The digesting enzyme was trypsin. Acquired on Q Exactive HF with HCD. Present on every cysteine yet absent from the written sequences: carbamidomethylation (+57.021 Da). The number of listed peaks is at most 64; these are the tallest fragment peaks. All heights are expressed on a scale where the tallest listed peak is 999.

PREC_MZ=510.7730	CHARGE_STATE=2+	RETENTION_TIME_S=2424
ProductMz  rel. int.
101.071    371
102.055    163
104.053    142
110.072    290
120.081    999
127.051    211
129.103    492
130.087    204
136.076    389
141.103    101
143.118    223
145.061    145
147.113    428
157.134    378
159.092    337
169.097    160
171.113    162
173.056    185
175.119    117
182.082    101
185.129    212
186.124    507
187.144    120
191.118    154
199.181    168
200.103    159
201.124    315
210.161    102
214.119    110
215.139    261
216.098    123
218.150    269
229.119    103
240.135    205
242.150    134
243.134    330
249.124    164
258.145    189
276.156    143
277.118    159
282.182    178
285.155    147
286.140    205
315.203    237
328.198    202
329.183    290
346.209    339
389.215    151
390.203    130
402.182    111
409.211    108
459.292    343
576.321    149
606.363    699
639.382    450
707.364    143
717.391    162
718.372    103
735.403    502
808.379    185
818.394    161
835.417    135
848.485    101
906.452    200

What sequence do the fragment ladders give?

Precursor: m/z 510.7730; charge: 2+; neutral mass: 1019.531 Da.

y ladder from the C-terminus, baseline water + proton = 19.018:
y1 147.113: +128.095 = K
y2 218.150: +71.037 = A
y3 346.209: +128.059 = Q
y4 459.292: +113.083 = L/I
y5 606.363: +147.071 = F
y6 735.403: +129.040 = E
y7 848.485: +113.082 = L/I
Subtract the last y ion from the whole peptide (MH+): 172.05 = a gap that fits D + G (order open)

Here is the b series, read from the N-terminus and starting from a proton (1.007):
b2 173.056: +172.049 = a gap that fits D + G (order open)
b3 286.140: +113.084 = L/I

Reading, N- to C-terminus: [172.049 Da]LEFLQAK (unresolved stretches are given as masses). L stands for leucine or isoleucine, which have the same mass.

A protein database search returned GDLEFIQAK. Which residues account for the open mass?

GD weighs 172.048, for the gap of 172.049.
Its calculated mass is 1019.529 Da, and the precursor gives 1019.531.

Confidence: 99%
Fragment annotation: 101.071 (imm. Q); 102.055 (imm. E); 120.081 (imm. F); 129.103 (y1-H2O); 130.087 (y1-NH3); 145.061 (a2); 147.113 (y1); 173.056 (b2); 201.124 (y2-NH3); 218.150 (y2); 258.145 (a3); 286.140 (b3); 328.198 (y3-H2O); 329.183 (y3-NH3); 346.209 (y3); 389.215 (FIQ internal); 390.203 (LEF internal); 459.292 (y4); 606.363 (y5); 717.391 (y6-H2O); 718.372 (y6-NH3); 735.403 (y6); 848.485 (y7)